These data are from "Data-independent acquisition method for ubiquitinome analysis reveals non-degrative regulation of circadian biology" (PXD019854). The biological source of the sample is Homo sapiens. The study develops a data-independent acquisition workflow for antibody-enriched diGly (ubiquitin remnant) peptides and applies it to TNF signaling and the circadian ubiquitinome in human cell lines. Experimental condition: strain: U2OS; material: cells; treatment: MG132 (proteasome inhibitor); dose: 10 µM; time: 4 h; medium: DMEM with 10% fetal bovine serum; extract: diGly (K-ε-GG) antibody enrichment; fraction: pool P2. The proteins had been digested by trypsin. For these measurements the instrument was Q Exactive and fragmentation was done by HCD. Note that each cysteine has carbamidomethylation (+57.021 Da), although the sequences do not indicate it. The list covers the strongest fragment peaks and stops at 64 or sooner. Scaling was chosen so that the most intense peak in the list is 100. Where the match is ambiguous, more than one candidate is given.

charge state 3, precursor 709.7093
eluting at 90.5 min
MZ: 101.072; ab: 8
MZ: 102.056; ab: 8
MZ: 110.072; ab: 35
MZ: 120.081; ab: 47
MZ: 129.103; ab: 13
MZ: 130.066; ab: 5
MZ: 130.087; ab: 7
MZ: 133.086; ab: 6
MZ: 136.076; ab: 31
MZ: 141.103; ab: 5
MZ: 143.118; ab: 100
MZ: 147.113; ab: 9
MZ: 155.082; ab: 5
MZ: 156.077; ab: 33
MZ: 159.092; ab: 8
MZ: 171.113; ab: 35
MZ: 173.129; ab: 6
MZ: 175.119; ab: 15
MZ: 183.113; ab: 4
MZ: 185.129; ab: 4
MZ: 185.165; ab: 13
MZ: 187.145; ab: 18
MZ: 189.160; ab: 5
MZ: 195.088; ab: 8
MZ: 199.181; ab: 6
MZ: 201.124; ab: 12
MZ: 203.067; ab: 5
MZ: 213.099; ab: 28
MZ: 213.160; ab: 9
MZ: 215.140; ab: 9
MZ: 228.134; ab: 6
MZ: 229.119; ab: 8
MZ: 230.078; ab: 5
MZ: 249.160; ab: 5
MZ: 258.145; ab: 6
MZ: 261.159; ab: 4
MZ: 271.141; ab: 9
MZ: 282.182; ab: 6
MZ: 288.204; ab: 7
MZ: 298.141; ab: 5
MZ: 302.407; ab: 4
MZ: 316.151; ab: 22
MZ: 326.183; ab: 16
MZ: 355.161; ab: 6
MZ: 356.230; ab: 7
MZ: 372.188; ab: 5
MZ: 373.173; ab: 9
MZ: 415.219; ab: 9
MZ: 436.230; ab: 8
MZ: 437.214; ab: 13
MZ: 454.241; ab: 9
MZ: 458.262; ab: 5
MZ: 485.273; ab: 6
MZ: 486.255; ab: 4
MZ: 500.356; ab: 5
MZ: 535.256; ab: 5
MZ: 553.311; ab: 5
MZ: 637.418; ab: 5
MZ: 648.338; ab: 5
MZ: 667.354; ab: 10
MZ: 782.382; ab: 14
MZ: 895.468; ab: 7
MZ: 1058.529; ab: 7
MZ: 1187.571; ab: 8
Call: GISDLVLK(+114.04)EYLDNVQLGH - 0.99
Modified residues: a diglycine remnant of ubiquitin on K8 | Elemental formula: C94H151N25O31 | Calculated mass: 2126.1008 Da | Error: +2.5 ppm | Matched intensity: 72% | Bonds covered: 14 of 17 | Protein match: ATP-binding cassette sub-family D member 3 (ABCD3, P28288) | Termini: one end was not made by the enzyme | Stretches of unproven order: G1-I2, V6-K8
Peak assignments: 101.072 = Imm-Q; 102.056 = Imm-E; 110.072 = Imm-H; 136.076 = Imm-Y; 143.118 = a2+; 156.077 = y1+; 171.113 = b2+; 173.129 = internal-IS-CO; 183.113 = internal-IS-H2O; 185.165 = internal-LV-CO; 195.088 = y2-H2O+; 201.124 = internal-IS; 203.067 = internal-SD; 213.099 = y2+; 213.160 = internal-LV; 228.134 = internal-VQ; 229.119 = internal-DL; 230.078 = internal-DN; 258.145 = b3+; 298.141 = internal-ISD-H2O; 316.151 = internal-ISD; 326.183 = y3+; 355.161 = b4-H2O+; 356.230 = internal-LK(+114.04); 372.188 = internal-K(+114.04)E; 373.173 = b4+; 415.219 = internal-SDLV; 436.230 = y4-H2O+; 437.214 = y4-NH3+; 454.241 = y4+; 458.262 = a5+; 485.273 = internal-LK(+114.04)E; 486.255 = b5+; 535.256 = internal-K(+114.04)EY; 553.311 = y5+; 648.338 = internal-LK(+114.04)EY; 667.354 = y6+; 782.382 = y7+; 895.468 = y8+; 1058.529 = y9+; 1187.571 = y10+